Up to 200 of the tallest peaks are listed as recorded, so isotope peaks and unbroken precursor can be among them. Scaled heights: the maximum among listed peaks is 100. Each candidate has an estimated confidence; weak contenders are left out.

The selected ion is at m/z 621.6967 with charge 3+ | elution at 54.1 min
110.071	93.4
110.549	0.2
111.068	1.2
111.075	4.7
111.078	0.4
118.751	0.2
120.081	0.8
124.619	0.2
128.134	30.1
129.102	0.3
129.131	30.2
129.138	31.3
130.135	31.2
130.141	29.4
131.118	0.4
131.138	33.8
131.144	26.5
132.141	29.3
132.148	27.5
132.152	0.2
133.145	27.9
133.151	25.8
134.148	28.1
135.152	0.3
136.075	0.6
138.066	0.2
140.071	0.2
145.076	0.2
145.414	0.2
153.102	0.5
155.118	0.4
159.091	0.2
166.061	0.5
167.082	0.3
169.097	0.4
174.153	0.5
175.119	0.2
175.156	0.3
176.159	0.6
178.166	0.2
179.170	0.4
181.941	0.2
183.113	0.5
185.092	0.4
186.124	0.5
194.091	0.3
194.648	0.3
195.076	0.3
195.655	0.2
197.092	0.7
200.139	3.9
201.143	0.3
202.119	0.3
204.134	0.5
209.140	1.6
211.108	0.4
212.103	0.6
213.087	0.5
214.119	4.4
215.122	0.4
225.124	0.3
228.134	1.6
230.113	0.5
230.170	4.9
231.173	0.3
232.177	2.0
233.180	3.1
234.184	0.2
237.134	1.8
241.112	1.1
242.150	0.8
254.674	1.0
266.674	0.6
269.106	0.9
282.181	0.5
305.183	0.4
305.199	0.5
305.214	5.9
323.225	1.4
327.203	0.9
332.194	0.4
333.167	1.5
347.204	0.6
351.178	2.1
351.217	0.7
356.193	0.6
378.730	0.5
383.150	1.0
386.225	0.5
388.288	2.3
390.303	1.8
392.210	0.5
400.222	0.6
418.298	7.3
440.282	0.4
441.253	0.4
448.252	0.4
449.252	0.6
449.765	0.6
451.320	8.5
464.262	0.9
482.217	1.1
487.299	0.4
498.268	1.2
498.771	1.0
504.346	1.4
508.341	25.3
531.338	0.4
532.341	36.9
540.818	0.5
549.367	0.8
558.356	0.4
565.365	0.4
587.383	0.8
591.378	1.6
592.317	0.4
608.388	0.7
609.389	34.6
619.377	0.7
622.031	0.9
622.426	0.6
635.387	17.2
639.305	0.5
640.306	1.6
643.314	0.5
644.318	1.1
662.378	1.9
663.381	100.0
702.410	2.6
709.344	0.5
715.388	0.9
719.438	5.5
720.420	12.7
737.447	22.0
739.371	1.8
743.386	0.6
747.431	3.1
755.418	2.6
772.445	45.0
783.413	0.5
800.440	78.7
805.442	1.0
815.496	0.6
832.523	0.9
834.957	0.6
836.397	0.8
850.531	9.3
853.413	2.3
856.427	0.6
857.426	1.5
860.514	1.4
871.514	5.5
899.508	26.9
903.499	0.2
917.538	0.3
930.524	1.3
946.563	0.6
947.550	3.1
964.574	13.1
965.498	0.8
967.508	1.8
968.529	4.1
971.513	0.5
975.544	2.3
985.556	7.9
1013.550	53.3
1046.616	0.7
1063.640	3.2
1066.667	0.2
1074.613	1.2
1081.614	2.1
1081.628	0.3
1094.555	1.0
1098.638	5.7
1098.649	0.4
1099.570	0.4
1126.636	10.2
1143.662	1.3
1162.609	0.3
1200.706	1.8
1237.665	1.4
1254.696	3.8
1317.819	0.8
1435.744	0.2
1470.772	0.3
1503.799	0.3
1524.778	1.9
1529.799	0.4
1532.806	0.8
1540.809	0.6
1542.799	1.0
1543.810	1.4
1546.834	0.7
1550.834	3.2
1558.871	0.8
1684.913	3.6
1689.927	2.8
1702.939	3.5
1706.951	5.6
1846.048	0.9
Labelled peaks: 110.071 [Imm-H], 111.075 [Imm-H M+1], 128.134 [tag reporter], 129.131 [tag reporter], 129.138 [tag reporter], 130.135 [tag reporter], 130.141 [tag reporter], 131.138 [tag reporter], 131.144 [tag reporter], 132.141 [tag reporter], 132.148 [tag reporter], 132.152 [tag reporter], 133.145 [tag reporter], 133.151 [tag reporter], 134.148 [tag reporter], 135.152 [tag reporter], 186.124 [int VN-CO], 200.139 [int NI-CO], 201.143 [int NI-CO M+1], 202.119 [int QT-CO], 209.140 [int HV-CO], 212.103 [int QT-H2O], 214.119 [int VN], 215.122 [int VN M+1], 228.134 [int NI], 230.113 [int QT], 237.134 [int HV], 241.112 [int MH-CO], 242.150 [int IQ], 254.674 [y2^2], 269.106 [int MH], 305.199 [y3^2], 305.214 [cleaved tag], 327.203 [int VNI], 351.178 [int HVN], 356.193 [int NIQ], 383.150 [int NMH], 390.303 [a1], 392.210 [b4-NH3^2], 418.298 [b1], 441.253 [b5-H2O^2], 451.320 [y1], 464.262 [int HVNI], 482.217 [int NMHV], 504.346 [a2], 508.341 [y2], 532.341 [b2], 591.378 [y3-H2O], 609.389 [y3], 635.387 [a3], 663.381 [b3], 719.438 [y4-H2O], 720.420 [y4-NH3], 737.447 [y4], 772.445 [a4], 783.413 [b4-NH3], 800.440 [b4], 832.523 [y5-H2O], 850.531 [y5], 871.514 [a5], 899.508 [b5], 946.563 [y6-H2O], 947.550 [y6-NH3], 964.574 [y6], 985.556 [a6], 1013.550 [b6], 1046.616 [y7-NH3], 1063.640 [y7], 1098.638 [a7], 1126.636 [b7], 1200.706 [y8], 1237.665 [b8-NH3], 1254.696 [b8]
First choice: (tmtpro)-LNMHVNIQTGK(tmtpro) (almost certain, 99%)
Modifications: a TMTpro tag on the N-terminus and a TMTpro tag on K11 | Elemental formula: C69[13C]14H141N19[15N]4O22S | Mass error: -0.6 ppm | Intensity explained: 90% | Backbone bonds with an ion: 10 of 10 | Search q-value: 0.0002 | Protein: Amyloid beta precursor like protein 2 (Aplp2, P15943) | Residues: 59-69 | Species: Rattus norvegicus | Observed mass: 1862.068 Da

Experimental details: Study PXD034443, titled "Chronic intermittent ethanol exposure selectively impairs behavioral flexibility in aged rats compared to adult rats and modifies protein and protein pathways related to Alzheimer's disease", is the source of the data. Species sampled: Rattus norvegicus. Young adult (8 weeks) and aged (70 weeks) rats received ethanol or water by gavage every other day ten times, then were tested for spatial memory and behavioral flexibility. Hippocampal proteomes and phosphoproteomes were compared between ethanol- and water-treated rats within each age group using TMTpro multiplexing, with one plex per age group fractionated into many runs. Sample details: material: hippocampus; time: aged (70 weeks old at start); tmt mix: ethanol gavage and water gavage rats; fraction: 16. The proteins had been digested by trypsin. Mass spectrometer: Q Exactive HF.